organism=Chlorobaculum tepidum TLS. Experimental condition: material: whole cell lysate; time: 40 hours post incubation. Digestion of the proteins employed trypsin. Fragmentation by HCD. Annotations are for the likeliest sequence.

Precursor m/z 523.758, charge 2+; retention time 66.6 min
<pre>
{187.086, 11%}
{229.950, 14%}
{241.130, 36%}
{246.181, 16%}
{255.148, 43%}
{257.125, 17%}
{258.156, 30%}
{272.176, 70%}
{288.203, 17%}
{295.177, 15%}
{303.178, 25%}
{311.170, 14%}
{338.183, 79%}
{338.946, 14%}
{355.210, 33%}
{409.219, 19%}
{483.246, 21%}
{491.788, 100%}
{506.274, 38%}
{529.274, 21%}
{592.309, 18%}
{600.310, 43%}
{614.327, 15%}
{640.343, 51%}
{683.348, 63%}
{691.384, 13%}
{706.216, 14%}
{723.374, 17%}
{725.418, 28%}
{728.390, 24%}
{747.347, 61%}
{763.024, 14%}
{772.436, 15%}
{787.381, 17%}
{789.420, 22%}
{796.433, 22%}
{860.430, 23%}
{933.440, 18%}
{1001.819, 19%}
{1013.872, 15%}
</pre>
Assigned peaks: [(303.178, "y2"), (529.274, "y4"), (600.310, "y5"), (747.347, "y6"), (860.430, "y7"), (683.348, "y6-CH4SO"), (796.433, "y7-CH4SO"), (272.176, "a2")]
Ranking:
1. WIM[+15.9949]APEQR	99%
Chemical formula: C46H71N13O13S; Monoisotopic mass: 1045.5015 Da; Observed mass: 1045.501 Da; Order taken from the database: P5-E6, Q7-R8
Likely also present: TRPVADM[+15.9949]LK, charge 2, m/z 523.79; its peaks: b2 258.156, b3 355.210, b6 640.343, b7 787.381, y7 789.420